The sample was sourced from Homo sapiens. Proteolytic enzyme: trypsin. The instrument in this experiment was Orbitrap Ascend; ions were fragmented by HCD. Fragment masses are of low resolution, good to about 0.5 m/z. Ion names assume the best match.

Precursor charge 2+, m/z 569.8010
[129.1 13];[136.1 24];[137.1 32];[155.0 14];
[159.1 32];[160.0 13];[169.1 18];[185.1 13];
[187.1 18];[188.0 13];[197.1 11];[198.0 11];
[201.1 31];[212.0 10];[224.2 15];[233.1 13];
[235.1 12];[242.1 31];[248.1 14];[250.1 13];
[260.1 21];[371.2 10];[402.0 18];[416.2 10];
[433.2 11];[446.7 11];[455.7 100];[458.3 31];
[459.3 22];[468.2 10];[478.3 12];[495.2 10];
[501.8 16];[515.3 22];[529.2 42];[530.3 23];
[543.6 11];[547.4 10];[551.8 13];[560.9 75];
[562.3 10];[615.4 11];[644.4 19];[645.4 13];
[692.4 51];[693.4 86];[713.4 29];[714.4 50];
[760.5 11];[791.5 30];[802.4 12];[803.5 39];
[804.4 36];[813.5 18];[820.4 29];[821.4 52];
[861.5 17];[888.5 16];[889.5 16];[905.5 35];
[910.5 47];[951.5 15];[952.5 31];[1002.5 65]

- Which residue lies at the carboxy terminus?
  R = arginine.

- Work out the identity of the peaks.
  * 185.1 = y1 +R(+10)
* 416.2 = y4 +GSS
* 515.3 = y5 +V
* 644.4 = y6 +E
* 791.5 = y7 +F
* 905.5 = y8 +N
* 1002.5 = y9 +P
* 501.8 = y9++
* 495.2 = b4
* 478.3 = b4-NH3
* 560.9 = precursor-H2O++

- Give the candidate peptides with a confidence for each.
  K(+8)PNFEVGSSR(+10) [firm, 99%]